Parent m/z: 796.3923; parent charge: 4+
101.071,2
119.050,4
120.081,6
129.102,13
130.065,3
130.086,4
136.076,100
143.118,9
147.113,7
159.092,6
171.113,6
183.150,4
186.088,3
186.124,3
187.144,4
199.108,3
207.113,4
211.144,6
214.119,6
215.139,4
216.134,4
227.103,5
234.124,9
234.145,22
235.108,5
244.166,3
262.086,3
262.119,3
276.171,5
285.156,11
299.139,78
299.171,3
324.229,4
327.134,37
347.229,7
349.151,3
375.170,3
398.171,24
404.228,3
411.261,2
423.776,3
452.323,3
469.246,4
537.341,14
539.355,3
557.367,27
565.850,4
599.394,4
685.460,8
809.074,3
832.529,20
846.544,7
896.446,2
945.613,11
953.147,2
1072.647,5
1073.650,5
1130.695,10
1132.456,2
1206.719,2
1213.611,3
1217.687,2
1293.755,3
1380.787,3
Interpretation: YYAVNFPM(ox)RDGIDDESYGQIFKPIISK (99%)
Modifications: oxidation on M8
Calculated mass: 3181.5430 Da
Error: -0.9 ppm
Share of listed intensity explained: 86%
Bonds covered: 14 of 26
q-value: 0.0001
Stretches of unproven order: V4-F6, P7-E15, P23-I24
Peak assignments:
mz,ion
147.11,y1
234.15,y2
347.23,y3
557.37,y5
685.46,y6
832.53,y7
945.61,y8
537.34,y9(2+)
1130.70,y10
565.85,y10(2+)
1293.76,y11
1380.79,y12
809.07,y21(3+)
327.13,b2
398.17,b3
129.10,y1-H2O
130.09,y1-NH3
216.13,y2-H2O
539.36,y5-H2O
299.14,a2
143.12,AV-CO internal
171.11,AV internal
183.15,PI-CO internal
186.09,GQ internal
186.12,VN-CO internal
207.11,YA-CO internal
211.14,PI internal
214.12,VN internal
234.12,NF-CO internal
235.11,YA internal
262.12,NF internal
276.17,FK internal
285.16,AVN internal
299.17,GQI internal
324.23,PII internal
349.15,YGQ internal
411.26,PIIS internal
452.32,KPII internal
101.07,Q immonium
120.08,F immonium
136.08,Y immonium

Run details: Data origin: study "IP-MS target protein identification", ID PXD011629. Sample conditions: material: SDS-PAGE gel band of immunoprecipitate; treatment: immunoprecipitation with monoclonal antibody; extract: antibody pull-down, in-gel digest. Cleavage enzyme: trypsin. Fragmented by HCD.